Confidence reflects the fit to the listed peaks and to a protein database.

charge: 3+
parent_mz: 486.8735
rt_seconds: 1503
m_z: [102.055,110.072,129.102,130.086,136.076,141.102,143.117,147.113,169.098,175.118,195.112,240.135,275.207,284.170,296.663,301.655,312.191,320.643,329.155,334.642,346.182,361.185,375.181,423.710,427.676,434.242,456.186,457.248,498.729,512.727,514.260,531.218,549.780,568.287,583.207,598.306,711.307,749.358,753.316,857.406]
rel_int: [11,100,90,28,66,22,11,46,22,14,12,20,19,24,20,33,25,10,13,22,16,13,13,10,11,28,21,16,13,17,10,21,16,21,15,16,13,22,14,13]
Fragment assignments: 147.113 y1+, 284.170 y2+, 531.218 b4+, 334.642 b5++, 427.676 b7++, 456.186 b8++, 512.727 b9++, 129.102 y1-H2O+, 130.086 y1-NH3+, 102.055 Imm-E, 110.072 Imm-H, 136.076 Imm-Y
Peptide call: HYTEHADGLC[+47.9847]HK
How sure: 0.90
Chemical formula: C60H87N19O22S; Calculated monoisotopic mass: 1457.5994 Da; Precursor error: -0.5 ppm; Protein: Tyrosine-protein kinase Yes (Yes1, Q04736); Residues: 237-248; Observed mass: 1457.599 Da; Order not shown by the fragments: H1-E4, A6-D7

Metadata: The sample was prepared from Mus musculus. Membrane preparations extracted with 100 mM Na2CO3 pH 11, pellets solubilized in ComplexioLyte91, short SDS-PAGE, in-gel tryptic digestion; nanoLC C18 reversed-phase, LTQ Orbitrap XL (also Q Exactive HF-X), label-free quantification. Protein digestion was performed with trypsin.